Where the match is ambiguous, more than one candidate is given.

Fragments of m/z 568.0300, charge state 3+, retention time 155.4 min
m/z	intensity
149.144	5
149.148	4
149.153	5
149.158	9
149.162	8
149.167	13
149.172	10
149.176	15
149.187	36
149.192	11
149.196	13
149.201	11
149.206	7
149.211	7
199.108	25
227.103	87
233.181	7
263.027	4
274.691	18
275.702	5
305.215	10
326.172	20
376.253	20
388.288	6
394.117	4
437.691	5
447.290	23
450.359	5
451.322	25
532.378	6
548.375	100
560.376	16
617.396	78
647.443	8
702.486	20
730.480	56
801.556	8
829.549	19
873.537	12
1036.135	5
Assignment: [TMTpro]-AAIGLVPEVPK[TMTpro] (99%)
Mods: a TMTpro tag on the N-terminus and a TMTpro tag on K11
Theoretical neutral mass: 1701.0686 Da
Matched intensity: 74%
Bond coverage: 9 of 10
Organism: Mus musculus
Measured neutral mass: 1701.068 Da
Stretches of unproven order: P7-E8
Marked peaks: y1 at 451.322, y2 at 548.375, y2²⁺ at 274.691, y3 at 647.443, y5 at 873.537, b1 at 376.253, b2 at 447.290, b3 at 560.376, b4 at 617.396, b5 at 730.480, b6 at 829.549, a3 at 532.378, a5 at 702.486, a6 at 801.556, int PE-CO at 199.108, int PE at 227.103, int VPE at 326.172, cleaved tag at 305.215

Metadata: Material from Mus musculus was analysed. Conditions of this sample: strain: Ts65Dn x B6C3F1 offspring; material: cerebral cortex synaptic fraction; extract: Triton-insoluble synaptic fraction. For digestion, trypsin was used. The measurements were made on Orbitrap Fusion.